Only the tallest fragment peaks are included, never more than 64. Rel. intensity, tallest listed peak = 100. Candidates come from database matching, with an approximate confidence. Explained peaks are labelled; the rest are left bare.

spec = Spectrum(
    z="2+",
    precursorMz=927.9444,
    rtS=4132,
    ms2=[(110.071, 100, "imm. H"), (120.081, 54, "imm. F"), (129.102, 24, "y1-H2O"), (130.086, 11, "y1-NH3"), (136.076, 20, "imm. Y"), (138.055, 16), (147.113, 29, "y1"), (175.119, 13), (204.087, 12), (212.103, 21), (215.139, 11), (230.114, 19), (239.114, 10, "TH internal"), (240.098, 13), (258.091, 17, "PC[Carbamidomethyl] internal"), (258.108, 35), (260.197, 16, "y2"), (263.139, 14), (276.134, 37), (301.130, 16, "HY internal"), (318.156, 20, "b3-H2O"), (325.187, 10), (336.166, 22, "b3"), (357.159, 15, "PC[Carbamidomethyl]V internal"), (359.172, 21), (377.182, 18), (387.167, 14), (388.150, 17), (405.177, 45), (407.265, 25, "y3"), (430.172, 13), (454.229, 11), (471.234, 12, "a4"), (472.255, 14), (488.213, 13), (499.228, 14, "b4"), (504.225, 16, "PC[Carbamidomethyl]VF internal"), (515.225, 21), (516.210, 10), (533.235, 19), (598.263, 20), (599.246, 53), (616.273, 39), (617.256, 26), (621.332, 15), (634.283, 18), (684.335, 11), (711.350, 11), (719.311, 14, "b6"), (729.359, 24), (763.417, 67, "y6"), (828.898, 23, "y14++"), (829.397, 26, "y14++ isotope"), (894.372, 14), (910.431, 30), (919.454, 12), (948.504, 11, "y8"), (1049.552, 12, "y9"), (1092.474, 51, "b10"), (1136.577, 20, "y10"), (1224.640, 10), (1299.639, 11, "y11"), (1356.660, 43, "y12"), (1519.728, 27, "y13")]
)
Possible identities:
#1 PTHYGYSTGQPC[Carbamidomethyl]VFIK: confident, 99%
PTMs: carbamidomethylation on C12; Molecular formula: C85H123N21O24S; Precursor error: -1.5 ppm; Matched intensity: 51%; Bond coverage: 11 of 15; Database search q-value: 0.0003; Source protein: Sodium/potassium-transporting ATPase subunit beta-2 (ATP1B2, Q28030); Measured neutral mass: 1853.874 Da; Peptide ends: one end was not made by the enzyme; Stretches of unproven order: P1-T2, G9-Q10, P11-V13

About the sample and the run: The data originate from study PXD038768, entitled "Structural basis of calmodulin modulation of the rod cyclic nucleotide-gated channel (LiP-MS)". Material from Bos taurus was analysed. Sample conditions: material: rod outer segment membranes. The protease here was trypsin. Peptides were fragmented with HCD and the spectra were recorded on Orbitrap Exploris 480.